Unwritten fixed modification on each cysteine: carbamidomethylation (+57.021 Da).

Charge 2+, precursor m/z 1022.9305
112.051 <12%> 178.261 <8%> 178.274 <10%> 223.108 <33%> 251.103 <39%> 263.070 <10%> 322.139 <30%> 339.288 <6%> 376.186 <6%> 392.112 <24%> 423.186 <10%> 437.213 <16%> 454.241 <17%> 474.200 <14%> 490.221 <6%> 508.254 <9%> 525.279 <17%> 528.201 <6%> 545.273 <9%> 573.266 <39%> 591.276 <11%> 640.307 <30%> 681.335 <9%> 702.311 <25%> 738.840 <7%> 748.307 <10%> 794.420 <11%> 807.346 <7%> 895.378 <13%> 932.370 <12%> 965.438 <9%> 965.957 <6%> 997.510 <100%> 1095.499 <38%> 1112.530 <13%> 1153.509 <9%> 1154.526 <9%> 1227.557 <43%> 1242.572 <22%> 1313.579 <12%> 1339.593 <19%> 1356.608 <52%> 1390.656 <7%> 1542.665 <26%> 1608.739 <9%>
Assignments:
  223.108 a2
  251.103 b2
  322.139 b3
  376.186 internal FID
  423.186 b4
  437.213 y4-NH3
  454.241 y4
  508.254 y5-NH3
  525.279 y5
  591.276 b6-H3PO4
  640.307 y6
  681.335 internal PFIDAH
  997.510 y9
  1095.499 y10-NH3
  1112.530 y10
  1227.557 y11
  1339.593 y12-NH3
  1356.608 y12
Sequence: SYATS[+79.9663]VEDDPFIDAHIAN
Confidence: fairly high
Close rivals: SYAT[+79.9663]SVEDDPFIDAHIAN - very low
Mods: phosphorylation on S5; Explained intensity: 59%; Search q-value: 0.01; Measured neutral mass: 2043.846 Da; Specificity: one end was not made by the enzyme; Order taken from the database: S1-Y2, S5-V6, P10-I12, H15-N18

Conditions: The sample was prepared from Exaiptasia diaphana. Phosphoproteomics of the sea anemone Aiptasia comparing aposymbiotic (symbiont-free) and symbiotic anemones. The sample: material: whole anemones; extract: TiO2 phosphopeptide enrichment after high pH fractionation. The proteins underwent trypsin digestion. Fragments with a clear isotope pattern were recalculated as singly charged ions.